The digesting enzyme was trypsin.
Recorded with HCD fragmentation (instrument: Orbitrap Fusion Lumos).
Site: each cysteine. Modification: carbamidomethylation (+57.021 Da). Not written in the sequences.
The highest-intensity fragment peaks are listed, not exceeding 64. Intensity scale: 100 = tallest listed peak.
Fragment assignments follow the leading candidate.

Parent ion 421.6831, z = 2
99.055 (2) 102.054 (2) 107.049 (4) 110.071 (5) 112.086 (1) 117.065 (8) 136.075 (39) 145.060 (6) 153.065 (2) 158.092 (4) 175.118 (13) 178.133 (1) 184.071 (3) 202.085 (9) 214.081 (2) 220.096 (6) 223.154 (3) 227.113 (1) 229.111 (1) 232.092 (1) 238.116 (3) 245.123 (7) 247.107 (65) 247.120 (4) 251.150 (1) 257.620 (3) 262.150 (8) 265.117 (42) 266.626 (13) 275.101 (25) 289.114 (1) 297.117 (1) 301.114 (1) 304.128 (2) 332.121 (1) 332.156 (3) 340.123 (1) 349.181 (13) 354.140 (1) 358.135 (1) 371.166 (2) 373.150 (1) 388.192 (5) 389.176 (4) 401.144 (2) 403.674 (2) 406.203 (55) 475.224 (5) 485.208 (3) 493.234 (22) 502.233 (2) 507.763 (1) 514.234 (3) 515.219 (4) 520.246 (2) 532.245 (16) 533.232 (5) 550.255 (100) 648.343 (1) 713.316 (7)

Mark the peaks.
y1 at 175.118, y2 at 262.150, y3 at 349.181, y4 at 406.203, y5 at 493.234, y5^2 at 247.120, y6 at 550.255, y7 at 713.316, y1-17 at 158.092, y2-17 at 245.123, y3-17 at 332.156, y4-18 at 388.192, y4-17 at 389.176, y5-18 at 475.224, y5-18^2 at 238.116, y6-18 at 532.245, y6-17 at 533.232, y6-18^2 at 266.626, b2-18 at 275.101, b3-18 at 332.121, a1 at 102.054, a2 at 265.117, internal GS-28 at 117.065, internal GS at 145.060, internal SGS-18 at 214.081, internal SGS at 232.092, internal GSGS at 289.114, immonium R-17 at 112.086, immonium Y at 136.075

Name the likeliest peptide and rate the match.
EYGSGSSR, probability 0.99

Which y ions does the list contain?
y1, y2, y3, y4, y5, y6 and y7.

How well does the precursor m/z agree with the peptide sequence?
Since the calculated m/z is 421.6856, the error works out to -5.9 ppm.

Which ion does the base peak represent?
That peak, m/z 550.255, is y6: the last 6 residues (GSGSSR), charge 1+.